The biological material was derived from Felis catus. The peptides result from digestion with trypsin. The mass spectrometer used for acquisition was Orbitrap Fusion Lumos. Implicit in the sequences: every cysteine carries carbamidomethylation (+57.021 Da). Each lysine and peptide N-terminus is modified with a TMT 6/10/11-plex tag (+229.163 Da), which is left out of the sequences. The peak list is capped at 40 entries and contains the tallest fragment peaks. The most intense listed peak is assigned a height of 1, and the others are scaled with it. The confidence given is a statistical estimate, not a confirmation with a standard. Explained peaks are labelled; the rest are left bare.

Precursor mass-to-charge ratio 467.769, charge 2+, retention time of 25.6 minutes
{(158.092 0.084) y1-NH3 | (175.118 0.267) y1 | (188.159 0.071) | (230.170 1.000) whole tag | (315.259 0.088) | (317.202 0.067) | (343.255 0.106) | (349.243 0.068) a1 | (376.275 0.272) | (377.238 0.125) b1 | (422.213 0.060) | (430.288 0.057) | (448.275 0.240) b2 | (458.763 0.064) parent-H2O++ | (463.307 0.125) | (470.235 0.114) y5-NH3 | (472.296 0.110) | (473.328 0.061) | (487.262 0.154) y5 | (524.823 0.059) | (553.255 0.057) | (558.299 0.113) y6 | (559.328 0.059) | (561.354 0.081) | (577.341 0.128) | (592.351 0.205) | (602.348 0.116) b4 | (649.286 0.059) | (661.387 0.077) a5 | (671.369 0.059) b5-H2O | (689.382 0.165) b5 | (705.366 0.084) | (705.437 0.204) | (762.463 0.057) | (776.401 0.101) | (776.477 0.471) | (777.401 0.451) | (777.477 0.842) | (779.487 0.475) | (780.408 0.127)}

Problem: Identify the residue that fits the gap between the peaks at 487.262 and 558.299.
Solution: The residue matching the gap of 71.037 is alanine (A), residue mass 71.037.

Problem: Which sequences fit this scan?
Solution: FAPGSAR (confidence 0.98)

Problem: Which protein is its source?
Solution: Cytochrome P450 family 4 subfamily A member 11 (CYP4A11, A0ABI7ZPL5), residues 436 to 442.

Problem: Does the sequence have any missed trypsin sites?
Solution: Missed sites: 0.

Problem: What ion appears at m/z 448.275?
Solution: The peak at m/z 448.275 belongs to b2, i.e. the first 2 residues (FA), charge 1+.